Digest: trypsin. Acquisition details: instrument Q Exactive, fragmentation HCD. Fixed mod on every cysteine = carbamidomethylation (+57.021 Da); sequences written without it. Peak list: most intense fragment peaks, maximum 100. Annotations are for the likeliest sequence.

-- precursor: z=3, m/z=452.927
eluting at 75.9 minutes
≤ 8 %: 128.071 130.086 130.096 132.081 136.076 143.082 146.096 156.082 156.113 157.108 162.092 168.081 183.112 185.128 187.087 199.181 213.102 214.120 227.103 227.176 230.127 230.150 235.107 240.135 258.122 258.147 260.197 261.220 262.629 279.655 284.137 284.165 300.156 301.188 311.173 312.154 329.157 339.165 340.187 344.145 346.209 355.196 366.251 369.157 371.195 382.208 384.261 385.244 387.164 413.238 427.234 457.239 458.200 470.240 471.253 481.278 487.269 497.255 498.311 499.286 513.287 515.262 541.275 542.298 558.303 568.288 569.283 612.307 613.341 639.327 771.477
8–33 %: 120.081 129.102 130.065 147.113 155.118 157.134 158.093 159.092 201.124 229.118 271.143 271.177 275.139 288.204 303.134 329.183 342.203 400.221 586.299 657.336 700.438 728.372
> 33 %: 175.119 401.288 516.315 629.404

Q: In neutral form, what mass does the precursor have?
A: 1355.759 Da [(m/z − 1.00728) × 3].

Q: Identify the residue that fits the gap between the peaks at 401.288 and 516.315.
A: The two peaks differ by 115.027; this matches aspartate (D), residue mass 115.027.

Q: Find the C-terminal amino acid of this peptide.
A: Arginine, symbol R.

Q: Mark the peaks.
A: {"175.12": "y1+", "288.20": "y2+", "401.29": "y3+", "516.32": "y4+", "629.40": "y5+", "700.44": "y6+", "771.48": "y7+", "258.15": "b2+", "329.18": "b3+", "515.26": "b4+", "586.30": "b5+", "657.34": "b6+", "728.37": "b7+", "157.11": "y1-H2O+", "158.09": "y1-NH3+", "271.18": "y2-NH3+", "384.26": "y3-NH3+", "499.29": "y4-NH3+", "240.14": "b2-H2O+", "311.17": "b3-H2O+", "312.15": "b3-NH3+", "497.26": "b4-H2O+", "568.29": "b5-H2O+", "639.33": "b6-H2O+", "230.15": "a2+", "301.19": "a3+", "487.27": "a4+", "558.30": "a5+", "143.08": "internal AA", "157.13": "internal AI-CO", "185.13": "internal AI", "199.18": "internal LL-CO", "201.12": "internal ID-CO", "214.12": "internal AAA", "227.18": "internal LL", "229.12": "internal ID", "230.13": "internal AW-CO", "258.12": "internal AW", "300.16": "internal AID", "342.20": "internal IDL", "369.16": "internal EAW-H2O", "371.20": "internal AAID", "387.16": "internal EAW", "413.24": "internal AIDL", "159.09": "W immonium"}

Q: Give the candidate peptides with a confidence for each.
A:
1. KEAWAAAIDLLR: very strong

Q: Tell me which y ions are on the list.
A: y1, y2, y3, y4, y5, y6 and y7.

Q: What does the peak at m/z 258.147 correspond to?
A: m/z 258.147 is identified as b2+, representing the first 2 residues (KE), charge 1+.

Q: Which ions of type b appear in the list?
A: b2, b3, b4, b5, b6 and b7.

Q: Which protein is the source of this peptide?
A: Oligopeptide/dipeptide ABC transporter, ATP-binding protein (TDE_1068, F7IU52), residues 127 to 138.